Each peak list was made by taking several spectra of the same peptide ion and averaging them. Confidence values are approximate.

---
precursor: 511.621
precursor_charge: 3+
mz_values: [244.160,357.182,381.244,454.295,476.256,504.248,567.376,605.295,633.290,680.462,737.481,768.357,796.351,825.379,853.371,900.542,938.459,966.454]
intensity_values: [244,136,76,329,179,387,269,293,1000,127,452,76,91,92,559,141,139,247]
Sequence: REAFEYGLLPIPK (confidence 99%)
Formula: C73H113N17O19 | Theoretical neutral mass: 1531.8399 Da | Bond coverage: 8 of 12
Matched peaks: {"y2": 244.160, "b3": 357.182, "int(GLLP)": 381.244, "y4": 454.295, "a4": 476.256, "b4": 504.248, "y5": 567.376, "a5": 605.295, "b5": 633.290, "y6": 680.462, "y7": 737.481, "a6": 768.357, "b6": 796.351, "a7": 825.379, "b7": 853.371, "y8": 900.542, "a8": 938.459, "b8": 966.454}

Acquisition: The analysed material came from Zea mays. Note that fragmentation was by CID.